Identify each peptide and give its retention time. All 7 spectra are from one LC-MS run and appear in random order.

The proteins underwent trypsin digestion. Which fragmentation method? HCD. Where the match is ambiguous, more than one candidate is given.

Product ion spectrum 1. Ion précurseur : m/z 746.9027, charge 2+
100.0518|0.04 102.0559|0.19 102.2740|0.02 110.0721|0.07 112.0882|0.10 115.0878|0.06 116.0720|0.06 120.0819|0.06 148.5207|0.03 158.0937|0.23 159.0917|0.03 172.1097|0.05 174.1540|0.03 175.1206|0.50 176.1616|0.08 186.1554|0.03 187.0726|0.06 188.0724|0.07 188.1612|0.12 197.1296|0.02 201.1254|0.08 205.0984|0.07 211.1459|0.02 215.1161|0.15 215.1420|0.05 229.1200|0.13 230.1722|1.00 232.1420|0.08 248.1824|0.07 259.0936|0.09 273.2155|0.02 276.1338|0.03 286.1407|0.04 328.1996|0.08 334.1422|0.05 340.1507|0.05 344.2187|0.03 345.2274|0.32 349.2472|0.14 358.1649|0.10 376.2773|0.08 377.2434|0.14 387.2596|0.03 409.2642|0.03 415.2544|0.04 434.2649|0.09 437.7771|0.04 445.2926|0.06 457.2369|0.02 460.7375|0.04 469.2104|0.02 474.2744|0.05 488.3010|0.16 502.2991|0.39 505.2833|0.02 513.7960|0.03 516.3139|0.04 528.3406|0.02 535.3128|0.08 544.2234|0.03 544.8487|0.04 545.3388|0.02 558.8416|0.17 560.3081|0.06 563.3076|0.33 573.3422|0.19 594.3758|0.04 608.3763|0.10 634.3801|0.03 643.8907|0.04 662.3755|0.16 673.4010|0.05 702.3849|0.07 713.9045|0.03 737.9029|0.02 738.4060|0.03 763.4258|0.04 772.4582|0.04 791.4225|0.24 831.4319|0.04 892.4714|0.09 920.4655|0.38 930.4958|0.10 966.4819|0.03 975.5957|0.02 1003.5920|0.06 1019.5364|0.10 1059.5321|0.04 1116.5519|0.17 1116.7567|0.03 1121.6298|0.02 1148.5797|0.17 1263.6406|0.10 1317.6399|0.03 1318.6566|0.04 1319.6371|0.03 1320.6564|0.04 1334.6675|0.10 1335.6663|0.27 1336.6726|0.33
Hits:
1. (+229.16)-FGEVEEVELGR: 99%
Fragment annotation: y1 at 175.1206 | y2 at 232.1420 | y3 at 345.2274 | y4 at 474.2744 | y5 at 573.3422 | y6 at 702.3849 | y7 at 831.4319 | y8 at 930.4958 | y9 at 1059.5321 | y10 at 1116.5519 | b1 at 377.2434 | b2 at 434.2649 | b3 at 563.3076 | b4 at 662.3755 | b5 at 791.4225 | b6 at 920.4655 | b7 at 1019.5364 | b8 at 1148.5797 | y1-NH3 at 158.0937 | y2-NH3 at 215.1161 | y3-NH3 at 328.1996 | a1 at 349.2472 | a3 at 535.3128 | a4 at 634.3801 | a5 at 763.4258 | a6 at 892.4714 | precursor-H2O²⁺ at 737.9029 | internal GE at 187.0726 | internal EV-CO at 201.1254 | internal EV at 229.1200 | internal EE at 259.0936 | internal GEV at 286.1407 | internal EVE-H2O at 340.1507 | internal EVE at 358.1649 | internal VEEV at 457.2369 | imm E at 102.0559 | imm R-NH3 at 112.0882 | imm F at 120.0819 | intact tag at 230.1722 | precursor-H2O²⁺ 13C at 738.4060
Eluted at 35.4 min

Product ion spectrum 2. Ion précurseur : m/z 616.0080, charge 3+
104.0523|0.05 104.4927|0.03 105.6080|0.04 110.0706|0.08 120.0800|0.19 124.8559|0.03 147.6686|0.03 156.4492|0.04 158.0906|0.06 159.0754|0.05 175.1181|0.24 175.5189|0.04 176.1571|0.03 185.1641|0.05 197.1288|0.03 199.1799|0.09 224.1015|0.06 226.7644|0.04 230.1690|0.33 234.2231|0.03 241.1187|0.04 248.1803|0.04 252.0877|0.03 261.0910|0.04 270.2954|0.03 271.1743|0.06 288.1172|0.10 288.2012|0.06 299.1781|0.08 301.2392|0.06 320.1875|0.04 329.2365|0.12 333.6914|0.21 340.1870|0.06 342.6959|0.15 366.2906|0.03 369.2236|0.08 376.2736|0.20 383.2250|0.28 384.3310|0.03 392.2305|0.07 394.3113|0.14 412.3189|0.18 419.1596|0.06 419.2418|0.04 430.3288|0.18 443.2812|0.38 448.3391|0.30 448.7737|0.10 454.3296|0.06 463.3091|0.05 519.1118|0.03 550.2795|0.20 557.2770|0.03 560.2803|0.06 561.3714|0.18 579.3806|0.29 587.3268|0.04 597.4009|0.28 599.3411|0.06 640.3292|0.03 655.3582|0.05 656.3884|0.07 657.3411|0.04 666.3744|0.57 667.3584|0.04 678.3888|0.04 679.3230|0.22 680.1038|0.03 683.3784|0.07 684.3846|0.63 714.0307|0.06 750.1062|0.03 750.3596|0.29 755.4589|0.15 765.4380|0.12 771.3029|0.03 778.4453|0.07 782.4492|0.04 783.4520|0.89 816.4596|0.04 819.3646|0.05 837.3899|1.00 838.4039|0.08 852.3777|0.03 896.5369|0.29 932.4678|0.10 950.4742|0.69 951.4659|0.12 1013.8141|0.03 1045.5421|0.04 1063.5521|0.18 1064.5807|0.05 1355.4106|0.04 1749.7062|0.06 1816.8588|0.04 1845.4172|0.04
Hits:
1. (+229.16)-VNPGSVILSAEMMLR: 90%
Fragment annotation: y1 at 175.1181 | y2 at 288.2012 | y3 at 419.2418 | y4 at 550.2795 | y5 at 679.3230 | y6 at 750.3596 | y7 at 837.3899 | y8 at 950.4742 | y9 at 1063.5521 | b1 at 329.2365 | b2 at 443.2812 | b5 at 684.3846 | b6 at 783.4520 | b7 at 896.5369 | y1-NH3 at 158.0906 | y2-NH3 at 271.1743 | y8-H2O at 932.4678 | y9-H2O at 1045.5421 | b5-H2O at 666.3744 | b5-NH3 at 667.3584 | b6-H2O at 765.4380 | a1 at 301.2392 | a5 at 656.3884 | a6 at 755.4589 | internal SA at 159.0754 | internal EM at 261.0910 | internal SAE at 288.1172 | internal SAEM at 419.1596 | imm M at 104.0523 | intact tag at 230.1690
Eluted at 46.4 min

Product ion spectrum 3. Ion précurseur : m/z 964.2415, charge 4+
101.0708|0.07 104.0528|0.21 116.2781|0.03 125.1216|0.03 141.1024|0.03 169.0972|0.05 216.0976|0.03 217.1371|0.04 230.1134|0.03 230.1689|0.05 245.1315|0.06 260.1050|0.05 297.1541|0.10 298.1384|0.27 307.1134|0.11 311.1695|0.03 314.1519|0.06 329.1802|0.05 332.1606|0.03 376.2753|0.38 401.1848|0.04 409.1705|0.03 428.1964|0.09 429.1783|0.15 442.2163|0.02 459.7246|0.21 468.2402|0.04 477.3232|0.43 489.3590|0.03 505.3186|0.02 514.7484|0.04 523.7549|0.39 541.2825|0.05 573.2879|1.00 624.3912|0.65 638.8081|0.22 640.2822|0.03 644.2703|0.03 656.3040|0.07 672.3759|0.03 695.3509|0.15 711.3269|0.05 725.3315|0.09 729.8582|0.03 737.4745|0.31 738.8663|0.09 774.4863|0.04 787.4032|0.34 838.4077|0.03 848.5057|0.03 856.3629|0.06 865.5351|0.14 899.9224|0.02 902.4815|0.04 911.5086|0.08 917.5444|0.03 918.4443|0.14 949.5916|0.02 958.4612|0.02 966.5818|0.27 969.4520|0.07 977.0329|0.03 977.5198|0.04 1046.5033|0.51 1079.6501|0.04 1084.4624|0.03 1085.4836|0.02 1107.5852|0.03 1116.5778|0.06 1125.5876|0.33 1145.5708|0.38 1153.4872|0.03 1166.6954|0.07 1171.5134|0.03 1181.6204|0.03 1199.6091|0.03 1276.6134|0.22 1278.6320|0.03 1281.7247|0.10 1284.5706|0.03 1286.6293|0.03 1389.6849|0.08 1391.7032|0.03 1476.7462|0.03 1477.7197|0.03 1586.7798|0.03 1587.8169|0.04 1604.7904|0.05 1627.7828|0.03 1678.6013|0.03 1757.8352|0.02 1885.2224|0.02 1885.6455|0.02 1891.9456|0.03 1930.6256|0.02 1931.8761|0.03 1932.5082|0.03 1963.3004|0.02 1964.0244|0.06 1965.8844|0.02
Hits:
1. (+229.16)-VVEDDMQVMLSQPAEMPAQMIDSLTQLFTK(+229.16): 90%
Fragment annotation: y1 at 376.2753 | y2 at 477.3232 | y3 at 624.3912 | y4 at 737.4745 | y5 at 865.5351 | y6 at 966.5818 | y8 at 1166.6954 | y9 at 1281.7247 | y14²⁺ at 911.5086 | y18²⁺ at 1125.5876 | b4 at 672.3759 | b5 at 787.4032 | b6 at 918.4443 | b7 at 1046.5033 | b8 at 1145.5708 | b9 at 1276.6134 | b10 at 1389.6849 | b12 at 1604.7904 | y5-NH3 at 848.5057 | y18-H2O²⁺ at 1116.5778 | b12-H2O at 1586.7798 | internal PA-CO at 141.1024 | internal PA at 169.0972 | internal SQ at 216.0976 | internal ML-CO at 217.1371 | internal TQ at 230.1134 | internal ML at 245.1315 | internal MQ at 260.1050 | internal QPA at 297.1541 | internal PAE at 298.1384 | internal LSQ-H2O at 311.1695 | internal LSQ at 329.1802 | internal MPAQ at 428.1964 | internal PAEM at 429.1783 | internal PAQMI at 541.2825 | internal PAQMID at 656.3040 | imm Q at 101.0708 | imm M at 104.0528 | intact tag at 230.1689
Eluted at 53.2 min

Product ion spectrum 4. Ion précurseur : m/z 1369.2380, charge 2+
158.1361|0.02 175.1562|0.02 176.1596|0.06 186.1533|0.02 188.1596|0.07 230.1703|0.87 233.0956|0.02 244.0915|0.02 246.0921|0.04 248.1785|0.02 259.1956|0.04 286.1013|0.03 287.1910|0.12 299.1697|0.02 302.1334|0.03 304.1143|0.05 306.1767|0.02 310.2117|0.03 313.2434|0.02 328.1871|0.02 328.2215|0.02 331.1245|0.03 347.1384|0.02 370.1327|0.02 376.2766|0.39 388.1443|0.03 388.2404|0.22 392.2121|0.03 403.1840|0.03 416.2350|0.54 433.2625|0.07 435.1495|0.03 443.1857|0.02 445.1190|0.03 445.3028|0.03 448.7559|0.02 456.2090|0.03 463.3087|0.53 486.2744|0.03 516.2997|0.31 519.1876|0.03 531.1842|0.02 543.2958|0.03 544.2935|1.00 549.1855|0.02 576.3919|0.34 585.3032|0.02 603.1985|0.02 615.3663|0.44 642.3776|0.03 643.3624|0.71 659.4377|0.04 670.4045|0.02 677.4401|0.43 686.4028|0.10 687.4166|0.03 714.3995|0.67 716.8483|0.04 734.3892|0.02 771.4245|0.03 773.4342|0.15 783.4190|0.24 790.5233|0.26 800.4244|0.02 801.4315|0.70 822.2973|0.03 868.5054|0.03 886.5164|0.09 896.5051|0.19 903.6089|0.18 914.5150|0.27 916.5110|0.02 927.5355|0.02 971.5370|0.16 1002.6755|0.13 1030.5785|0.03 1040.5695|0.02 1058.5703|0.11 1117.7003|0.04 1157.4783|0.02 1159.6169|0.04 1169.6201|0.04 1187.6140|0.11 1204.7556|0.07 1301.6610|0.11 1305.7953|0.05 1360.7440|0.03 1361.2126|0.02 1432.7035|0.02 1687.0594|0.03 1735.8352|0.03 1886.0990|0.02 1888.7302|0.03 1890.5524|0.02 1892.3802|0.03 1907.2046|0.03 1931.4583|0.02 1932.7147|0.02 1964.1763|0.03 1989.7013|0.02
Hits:
1. (+229.16)-GEQVASIGSENMTSDVLLTLSK(+229.16): 90%
Fragment annotation: y1 at 376.2766 | y2 at 463.3087 | y3 at 576.3919 | y4 at 677.4401 | y5 at 790.5233 | y6 at 903.6089 | y7 at 1002.6755 | y8 at 1117.7003 | y10 at 1305.7953 | b1 at 287.1910 | b2 at 416.2350 | b3 at 544.2935 | b4 at 643.3624 | b5 at 714.3995 | b6 at 801.4315 | b7 at 914.5150 | b8 at 971.5370 | b9 at 1058.5703 | b10 at 1187.6140 | b11 at 1301.6610 | b12 at 1432.7035 | y2-H2O at 445.3028 | b6-H2O at 783.4190 | b7-H2O at 896.5051 | a1 at 259.1956 | a2 at 388.2404 | a3 at 516.2997 | a4 at 615.3663 | a5 at 686.4028 | a6 at 773.4342 | a7 at 886.5164 | a9 at 1030.5785 | a10 at 1159.6169 | internal MT at 233.0956 | internal EN at 244.0915 | internal NM at 246.0921 | internal TSD-H2O at 286.1013 | internal QVA at 299.1697 | internal SDV at 302.1334 | internal TSD at 304.1143 | internal LLT-H2O at 310.2117 | internal DVL at 328.1871 | internal LLT at 328.2215 | internal SEN at 331.1245 | internal NMT at 347.1384 | internal GSEN at 388.1443 | internal TSDV at 403.1840 | intact tag at 230.1703
Eluted at 41.9 min

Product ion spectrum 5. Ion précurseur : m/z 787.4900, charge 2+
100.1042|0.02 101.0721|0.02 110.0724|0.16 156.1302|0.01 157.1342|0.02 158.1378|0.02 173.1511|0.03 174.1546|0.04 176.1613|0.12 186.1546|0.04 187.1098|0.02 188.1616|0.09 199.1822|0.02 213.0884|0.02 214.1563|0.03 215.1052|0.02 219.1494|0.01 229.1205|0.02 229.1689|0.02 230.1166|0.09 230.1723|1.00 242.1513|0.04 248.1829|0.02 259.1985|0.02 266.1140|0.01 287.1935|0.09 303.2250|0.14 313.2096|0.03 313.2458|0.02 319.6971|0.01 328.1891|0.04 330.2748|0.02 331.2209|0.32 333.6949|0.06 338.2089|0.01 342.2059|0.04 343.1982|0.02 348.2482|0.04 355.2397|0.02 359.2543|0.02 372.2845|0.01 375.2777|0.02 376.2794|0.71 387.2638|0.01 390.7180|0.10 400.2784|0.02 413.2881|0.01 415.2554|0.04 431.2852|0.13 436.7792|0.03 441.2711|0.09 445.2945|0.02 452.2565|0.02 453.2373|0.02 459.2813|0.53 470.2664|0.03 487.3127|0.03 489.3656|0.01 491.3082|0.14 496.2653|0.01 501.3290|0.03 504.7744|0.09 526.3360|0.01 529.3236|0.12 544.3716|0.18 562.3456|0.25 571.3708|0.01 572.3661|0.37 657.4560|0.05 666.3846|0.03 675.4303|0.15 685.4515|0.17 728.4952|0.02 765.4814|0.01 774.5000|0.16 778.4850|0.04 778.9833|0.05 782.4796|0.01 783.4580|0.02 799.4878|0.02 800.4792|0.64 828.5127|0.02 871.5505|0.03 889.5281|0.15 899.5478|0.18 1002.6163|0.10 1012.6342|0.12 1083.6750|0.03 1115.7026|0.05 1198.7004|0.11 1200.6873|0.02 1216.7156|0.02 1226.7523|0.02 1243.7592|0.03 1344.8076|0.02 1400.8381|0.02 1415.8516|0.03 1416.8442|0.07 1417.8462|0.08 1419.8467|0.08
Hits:
1. (+229.16)-TQLIDVIADK(+229.16): 99%
Fragment annotation: y1 at 376.2794 | y2 at 491.3082 | y3 at 562.3456 | y4 at 675.4303 | y5 at 774.5000 | y6 at 889.5281 | y7 at 1002.6163 | y8 at 1115.7026 | y9 at 1243.7592 | b1 at 331.2209 | b2 at 459.2813 | b3 at 572.3661 | b4 at 685.4515 | b5 at 800.4792 | b6 at 899.5478 | b7 at 1012.6342 | b8 at 1083.6750 | b9 at 1198.7004 | y1-NH3 at 359.2543 | b2-H2O at 441.2711 | b5-NH3 at 783.4580 | a1 at 303.2250 | a2 at 431.2852 | a3 at 544.3716 | a4 at 657.4560 | a6 at 871.5505 | precursor-H2O²⁺ at 778.4850 | precursor-NH3²⁺ at 778.9833 | internal DV-CO at 187.1098 | internal QL-CO at 214.1563 | internal DV at 215.1052 | internal ID at 229.1205 | internal QL at 242.1513 | internal IDV at 328.1891 | internal LID at 342.2059 | internal QLI at 355.2397 | internal QLID at 470.2664 | imm Q at 101.0721 | intact tag at 230.1723
Eluted at 38.7 min

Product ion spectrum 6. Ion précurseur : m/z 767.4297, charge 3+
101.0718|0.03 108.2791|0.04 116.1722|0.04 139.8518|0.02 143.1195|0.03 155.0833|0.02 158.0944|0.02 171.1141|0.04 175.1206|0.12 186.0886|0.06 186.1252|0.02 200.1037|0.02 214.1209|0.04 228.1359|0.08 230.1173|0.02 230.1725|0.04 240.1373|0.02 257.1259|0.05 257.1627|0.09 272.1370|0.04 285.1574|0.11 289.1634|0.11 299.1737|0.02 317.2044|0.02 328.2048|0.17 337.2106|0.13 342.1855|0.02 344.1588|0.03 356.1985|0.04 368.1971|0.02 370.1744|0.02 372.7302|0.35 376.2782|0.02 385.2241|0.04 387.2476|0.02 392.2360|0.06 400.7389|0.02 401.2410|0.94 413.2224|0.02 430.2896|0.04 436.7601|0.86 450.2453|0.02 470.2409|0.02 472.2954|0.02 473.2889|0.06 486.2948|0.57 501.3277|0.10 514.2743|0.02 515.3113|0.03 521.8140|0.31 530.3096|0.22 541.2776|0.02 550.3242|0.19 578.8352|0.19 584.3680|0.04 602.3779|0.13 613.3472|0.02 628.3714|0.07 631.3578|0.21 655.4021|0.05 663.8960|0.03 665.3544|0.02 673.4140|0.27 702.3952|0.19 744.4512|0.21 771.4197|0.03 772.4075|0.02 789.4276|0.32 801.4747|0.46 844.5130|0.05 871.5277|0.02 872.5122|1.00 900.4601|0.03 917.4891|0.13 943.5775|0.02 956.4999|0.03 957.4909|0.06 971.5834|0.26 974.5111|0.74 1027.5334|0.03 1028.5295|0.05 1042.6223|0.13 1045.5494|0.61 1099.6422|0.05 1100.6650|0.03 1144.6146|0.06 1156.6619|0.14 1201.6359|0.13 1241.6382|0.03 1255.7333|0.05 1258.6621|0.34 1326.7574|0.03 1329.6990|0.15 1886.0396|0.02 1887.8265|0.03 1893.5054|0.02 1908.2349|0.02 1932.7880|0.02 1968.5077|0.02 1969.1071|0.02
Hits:
1. (+229.16)-SLATAAGAVAGGVAGQSATGALNR: 99%
Fragment annotation: y1 at 175.1206 | y2 at 289.1634 | y4 at 473.2889 | y5 at 530.3096 | y6 at 631.3578 | y7 at 702.3952 | y8 at 789.4276 | y9 at 917.4891 | y10 at 974.5111 | y11 at 1045.5494 | y12 at 1144.6146 | y13 at 1201.6359 | y14 at 1258.6621 | y15 at 1329.6990 | y15²⁺ at 665.3544 | b1 at 317.2044 | b2 at 430.2896 | b3 at 501.3277 | b4 at 602.3779 | b5 at 673.4140 | b6 at 744.4512 | b7 at 801.4747 | b8 at 872.5122 | b9 at 971.5834 | b10 at 1042.6223 | b11 at 1099.6422 | b12 at 1156.6619 | b13 at 1255.7333 | y1-NH3 at 158.0944 | y2-NH3 at 272.1370 | y3-NH3 at 385.2241 | y6-H2O at 613.3472 | y8-H2O at 771.4197 | y8-NH3 at 772.4075 | y9-NH3 at 900.4601 | y9-H2O²⁺ at 450.2453 | y10-H2O at 956.4999 | y10-NH3 at 957.4909 | y11-H2O at 1027.5334 | y11-NH3 at 1028.5295 | y11-H2O²⁺ at 514.2743 | y14-NH3 at 1241.6382 | b4-H2O at 584.3680 | b5-H2O at 655.4021 | a8 at 844.5130 | internal AV-CO at 143.1195 | internal AV at 171.1141 | internal GQ at 186.0886 | internal AAG at 200.1037 | internal GGV at 214.1209 | internal LN at 228.1359 | internal ATG at 230.1173 | internal AGQ at 257.1259 | internal VAGG at 285.1574 | internal ALN at 299.1737 | internal AGQS at 344.1588 | internal VAGQ at 356.1985 | imm Q at 101.0718 | intact tag at 230.1725
Eluted at 34.8 min

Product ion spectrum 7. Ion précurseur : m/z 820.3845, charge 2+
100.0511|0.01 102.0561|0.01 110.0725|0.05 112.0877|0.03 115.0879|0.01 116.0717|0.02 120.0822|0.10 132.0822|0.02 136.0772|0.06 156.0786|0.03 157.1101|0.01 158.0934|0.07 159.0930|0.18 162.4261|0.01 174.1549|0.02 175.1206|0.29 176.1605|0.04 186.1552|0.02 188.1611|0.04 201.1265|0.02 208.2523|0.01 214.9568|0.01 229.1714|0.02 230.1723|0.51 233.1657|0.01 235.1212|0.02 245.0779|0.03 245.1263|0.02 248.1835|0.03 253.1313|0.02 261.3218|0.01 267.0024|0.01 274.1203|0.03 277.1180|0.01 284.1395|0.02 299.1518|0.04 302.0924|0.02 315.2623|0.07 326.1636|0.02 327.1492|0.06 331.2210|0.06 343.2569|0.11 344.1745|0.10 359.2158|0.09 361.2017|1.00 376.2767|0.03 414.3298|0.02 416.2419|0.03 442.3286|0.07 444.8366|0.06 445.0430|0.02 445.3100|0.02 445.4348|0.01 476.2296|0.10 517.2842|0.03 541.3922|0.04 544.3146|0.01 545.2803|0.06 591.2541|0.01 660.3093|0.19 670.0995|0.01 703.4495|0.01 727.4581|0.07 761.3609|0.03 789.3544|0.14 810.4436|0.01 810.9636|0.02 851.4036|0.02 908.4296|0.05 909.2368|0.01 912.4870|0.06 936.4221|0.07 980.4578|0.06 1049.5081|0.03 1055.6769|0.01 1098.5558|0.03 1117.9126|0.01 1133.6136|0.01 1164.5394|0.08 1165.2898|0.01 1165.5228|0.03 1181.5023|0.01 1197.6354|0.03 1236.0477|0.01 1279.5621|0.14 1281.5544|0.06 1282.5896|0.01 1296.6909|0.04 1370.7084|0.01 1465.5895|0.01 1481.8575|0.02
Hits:
1. (+229.16)-EGEDEFLDDWR: 99%
Fragment annotation: y1 at 175.1206 | y2 at 361.2017 | y3 at 476.2296 | y4 at 591.2541 | y6 at 851.4036 | y7 at 980.4578 | y10 at 1281.5544 | b1 at 359.2158 | b2 at 416.2419 | b3 at 545.2803 | b4 at 660.3093 | b5 at 789.3544 | b6 at 936.4221 | b7 at 1049.5081 | b8 at 1164.5394 | b9 at 1279.5621 | y1-H2O at 157.1101 | y1-NH3 at 158.0934 | y2-NH3 at 344.1745 | a1 at 331.2210 | a3 at 517.2842 | a5 at 761.3609 | a6 at 908.4296 | internal ED at 245.0779 | imm E at 102.0561 | imm R-NH3 at 112.0877 | imm F at 120.0822 | imm W at 159.0930 | intact tag at 230.1723
Eluted at 37.2 min